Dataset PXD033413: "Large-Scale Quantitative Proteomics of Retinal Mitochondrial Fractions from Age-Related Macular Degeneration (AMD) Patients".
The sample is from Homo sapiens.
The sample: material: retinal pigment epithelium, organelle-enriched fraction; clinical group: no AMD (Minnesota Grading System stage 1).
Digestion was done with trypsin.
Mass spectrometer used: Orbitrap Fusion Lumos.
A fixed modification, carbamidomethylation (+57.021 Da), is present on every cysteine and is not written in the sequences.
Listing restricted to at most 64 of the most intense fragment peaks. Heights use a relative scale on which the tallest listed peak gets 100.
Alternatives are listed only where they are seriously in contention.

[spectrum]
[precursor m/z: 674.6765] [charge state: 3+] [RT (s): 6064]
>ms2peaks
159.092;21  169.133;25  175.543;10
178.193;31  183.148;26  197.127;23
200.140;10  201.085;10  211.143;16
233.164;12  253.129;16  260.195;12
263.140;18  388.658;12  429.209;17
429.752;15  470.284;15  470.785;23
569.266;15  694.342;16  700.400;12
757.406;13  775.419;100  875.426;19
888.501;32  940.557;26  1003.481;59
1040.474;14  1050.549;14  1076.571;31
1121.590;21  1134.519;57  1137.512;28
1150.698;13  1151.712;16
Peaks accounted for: 169.133 int PV-CO, 197.127 int PV, 260.195 y2, 429.209 b4, 694.342 b7-H2O, 757.406 y7-H2O, 775.419 y7, 875.426 b8, 888.501 y8, 1003.481 b10, 1076.571 y10, 1134.519 b11
First choice: KGENPVSYAGMLGTEDLLK - 0.90
Mods: none | Chemical formula: C88H144N22O30S | Monoisotopic mass: 2021.0139 Da | Matched intensity: 51% | Cleavages seen: 7 of 18 | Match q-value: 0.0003 | Protein: Thioredoxin domain-containing protein 16 (TXNDC16, Q9P2K2) | Taxon: Homo sapiens | Observed mass: 2021.008 Da